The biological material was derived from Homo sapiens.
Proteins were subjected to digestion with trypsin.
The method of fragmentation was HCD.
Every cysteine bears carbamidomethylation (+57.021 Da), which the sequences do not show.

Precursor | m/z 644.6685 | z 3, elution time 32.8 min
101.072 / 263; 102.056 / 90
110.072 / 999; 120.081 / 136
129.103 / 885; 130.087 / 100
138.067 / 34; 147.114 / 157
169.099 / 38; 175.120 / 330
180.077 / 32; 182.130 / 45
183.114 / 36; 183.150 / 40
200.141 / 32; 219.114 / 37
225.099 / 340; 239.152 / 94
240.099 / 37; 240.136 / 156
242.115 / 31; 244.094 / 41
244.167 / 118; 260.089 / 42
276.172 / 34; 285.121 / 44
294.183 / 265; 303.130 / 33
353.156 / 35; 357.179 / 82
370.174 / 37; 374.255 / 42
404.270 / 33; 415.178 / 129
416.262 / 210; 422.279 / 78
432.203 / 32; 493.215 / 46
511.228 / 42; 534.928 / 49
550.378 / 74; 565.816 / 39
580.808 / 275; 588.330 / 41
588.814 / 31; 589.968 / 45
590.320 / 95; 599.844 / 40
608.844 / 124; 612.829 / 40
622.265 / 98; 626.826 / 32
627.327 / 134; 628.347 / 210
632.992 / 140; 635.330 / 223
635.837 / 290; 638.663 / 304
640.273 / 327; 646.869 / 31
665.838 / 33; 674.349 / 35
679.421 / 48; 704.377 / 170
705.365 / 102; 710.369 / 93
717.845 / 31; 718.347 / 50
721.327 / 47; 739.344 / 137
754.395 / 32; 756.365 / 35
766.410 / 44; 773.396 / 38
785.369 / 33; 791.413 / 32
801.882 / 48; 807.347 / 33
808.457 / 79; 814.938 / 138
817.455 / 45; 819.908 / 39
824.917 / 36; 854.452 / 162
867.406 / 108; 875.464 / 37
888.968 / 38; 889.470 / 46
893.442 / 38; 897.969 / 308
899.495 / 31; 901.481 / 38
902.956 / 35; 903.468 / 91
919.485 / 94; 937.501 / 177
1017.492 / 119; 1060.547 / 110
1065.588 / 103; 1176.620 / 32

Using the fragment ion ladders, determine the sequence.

For the precursor at m/z 644.6685 in charge state 3+, the neutral mass is 1930.984 Da.

y series, C-terminal end first, starting from the mass of water plus a proton (19.018):
y1 147.114: +128.096 = K
y2 294.183: +147.069 = F
y3 422.279: +128.096 = K
y4 550.378: +128.099 = K
y5 679.421: +129.043 = E
y6 808.457: +129.036 = E
y7 937.501: +129.044 = E
y8 1065.588: +128.087 = K
Step from the final y ion to the whole peptide (MH+): 866.40 = an unresolved gap

b series, N-terminal end first, starting from the mass of a proton (1.007):
b2 225.099: +224.092 = a gap consistent with H + S
b ion 353.156: +128.057 = a gap consistent with Q, or A + G
b ion 511.228: +158.072 = a gap consistent with A + S, or G + T
b ion 640.273: +129.045 = E
b ion 739.344: +99.071 = V
b ion 867.406: +128.062 = Q

Putting the steps together: [224.092][128.057][158.072]EVQKEEEKKFK. This is not a full sequence.

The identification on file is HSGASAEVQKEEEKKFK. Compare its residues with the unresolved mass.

HS weighs 224.091, for the gap of 224.092.
GA weighs 128.059, for the gap of 128.057.
SA weighs 158.069, for the gap of 158.072.
Peptide mass: 1930.975 Da (calculated).

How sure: near certain, 99%
Interpreted peaks: 147.114 [y1]; 294.183 [y2]; 422.279 [y3]; 550.378 [y4]; 679.421 [y5]; 808.457 [y6]; 937.501 [y7]; 1065.588 [y8]; 646.869 [y10++]; 854.452 [y15++]; 897.969 [y16++]; 225.099 [b2]; 353.156 [b4]; 511.228 [b6]; 640.273 [b7]; 739.344 [b8]; 370.174 [b8++]; 867.406 [b9]; 819.908 [b15++]; 893.442 [b16++]; 129.103 [y1-H2O]; 130.087 [y1-NH3]; 276.172 [y2-H2O]; 404.270 [y3-H2O]; 919.485 [y7-H2O]; 1176.620 [y9-NH3]; 588.330 [y9-H2O++]; 588.814 [y9-NH3++]; 888.968 [y16-H2O++]; 493.215 [b6-H2O]; 622.265 [b7-H2O]; 721.327 [b8-H2O]; 638.663 [prec-H2O+++]; 303.130 [SGAS internal]; 357.179 [EVQ internal]; 101.072 [imm Q]; 102.056 [imm E]; 110.072 [imm H]; 120.081 [imm F]; 889.470 [y16-H2O++ isotope]